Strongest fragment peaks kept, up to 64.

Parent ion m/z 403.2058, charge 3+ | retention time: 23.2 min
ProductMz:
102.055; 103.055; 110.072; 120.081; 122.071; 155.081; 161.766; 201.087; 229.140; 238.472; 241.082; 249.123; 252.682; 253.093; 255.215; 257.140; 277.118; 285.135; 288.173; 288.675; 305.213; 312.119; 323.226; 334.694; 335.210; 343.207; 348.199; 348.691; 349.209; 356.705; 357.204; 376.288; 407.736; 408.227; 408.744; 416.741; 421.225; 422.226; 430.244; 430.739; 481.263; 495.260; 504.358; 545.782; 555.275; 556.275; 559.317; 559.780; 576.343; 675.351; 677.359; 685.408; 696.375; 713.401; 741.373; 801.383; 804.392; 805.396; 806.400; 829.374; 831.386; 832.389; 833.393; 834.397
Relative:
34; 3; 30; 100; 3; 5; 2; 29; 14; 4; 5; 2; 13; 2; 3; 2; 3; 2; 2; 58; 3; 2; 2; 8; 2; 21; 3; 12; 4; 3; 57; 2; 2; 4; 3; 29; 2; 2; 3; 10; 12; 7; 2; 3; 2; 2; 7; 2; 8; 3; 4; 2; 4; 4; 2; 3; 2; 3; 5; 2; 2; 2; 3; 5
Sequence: (+304.21)-RDHFEEA 80%
Observed mass: 1206.596 Da
Interpreted peaks: 102.055 -> imm E, 110.072 -> imm H, 120.081 -> imm F, 201.087 -> y2-H2O, 249.123 -> FE-CO internal, 253.093 -> DH internal, 257.140 -> HF-CO internal, 277.118 -> FE internal, 285.135 -> HF internal, 288.675 -> b2^2+, 305.213 -> tag ion, 348.199 -> b3-H2O^2+, 348.691 -> b3-NH3^2+, 357.204 -> b3^2+, 422.226 -> b4-NH3^2+, 430.739 -> b4^2+, 495.260 -> b5^2+, 559.317 -> b2-NH3, 559.780 -> b6^2+, 576.343 -> b2, 685.408 -> a3, 696.375 -> b3-NH3, 713.401 -> b3

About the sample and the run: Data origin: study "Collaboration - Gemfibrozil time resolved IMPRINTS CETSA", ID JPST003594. The analysed material came from Homo sapiens. The proteins were cleaved with trypsin. Instrument = Q Exactive; fragmentation = HCD.